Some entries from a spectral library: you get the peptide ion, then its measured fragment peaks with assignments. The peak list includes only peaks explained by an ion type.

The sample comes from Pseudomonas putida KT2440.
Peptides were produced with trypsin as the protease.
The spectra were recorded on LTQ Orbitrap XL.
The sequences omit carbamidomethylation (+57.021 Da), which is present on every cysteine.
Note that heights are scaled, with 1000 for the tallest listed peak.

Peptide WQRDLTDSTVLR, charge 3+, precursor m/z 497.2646
[791.418, 166] "y7+"
[690.378, 925] "y6+"
[652.354, 833] "y11++"
[643.839, 319] "y11-NH3++"
[643.352, 176] "y11-H2O++"
[588.321, 83] "y10++"
[575.350, 965] "y5+"
[488.319, 489] "y4+"
[387.270, 632] "y3+"
[288.203, 583] "y2+"
[285.127, 84] "b4-NH3++"
[175.119, 826] "y1+"
[159.091, 1000] "W immonium"
Confidence in the match: high

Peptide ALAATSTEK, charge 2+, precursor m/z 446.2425
[707.356, 622] "y7+"
[636.320, 154] "y6+"
[565.281, 110] "y5+"
[464.233, 35] "y4+"
[437.234, 30] "precursor-H2O++"
[377.202, 21] "y3+"
[256.165, 60] "b3+"
[185.128, 444] "b2+"
[157.133, 1000] "a2+"
[147.113, 36] "y1+"
[129.102, 75] "y1-H2O+"
[86.097, 417] "L/I immonium"
Confidence in the match: high